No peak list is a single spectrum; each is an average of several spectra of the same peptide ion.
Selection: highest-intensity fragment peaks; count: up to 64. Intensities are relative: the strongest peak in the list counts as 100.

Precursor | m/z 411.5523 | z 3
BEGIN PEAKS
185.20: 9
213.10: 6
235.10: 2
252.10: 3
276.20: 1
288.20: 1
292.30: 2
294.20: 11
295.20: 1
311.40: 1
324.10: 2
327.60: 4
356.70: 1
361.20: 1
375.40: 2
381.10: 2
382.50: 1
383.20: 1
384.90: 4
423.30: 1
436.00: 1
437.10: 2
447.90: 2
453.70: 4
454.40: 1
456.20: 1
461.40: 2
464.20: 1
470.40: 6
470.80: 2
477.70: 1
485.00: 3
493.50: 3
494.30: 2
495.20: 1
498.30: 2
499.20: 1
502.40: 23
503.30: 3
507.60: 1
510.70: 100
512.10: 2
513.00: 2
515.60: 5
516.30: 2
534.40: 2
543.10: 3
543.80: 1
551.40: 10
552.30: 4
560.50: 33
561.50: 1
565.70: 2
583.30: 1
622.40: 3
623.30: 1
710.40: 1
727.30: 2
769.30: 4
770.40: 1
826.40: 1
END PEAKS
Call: LVNHFAQEFK, 99%
Modifications: none
Monoisotopic mass: 1231.6350 Da
Cleavages seen: 7 of 9
Residues the ladder does not order: Q7-E8, F9-K10
Explained peaks:
294.20 → y2
551.40 → y4
622.40 → y5
769.30 → y6
453.70 → y7^2
510.70 → y8^2
560.50 → y9^2
213.10 → b2
470.40 → b8^2
185.20 → a2
552.30 → y4 M+1
623.30 → y5 M+1
770.40 → y6 M+1

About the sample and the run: The sample derives from Schizosaccharomyces pombe. Ion dissociation was performed by CID. Fragment m/z values are accurate only to about 0.5.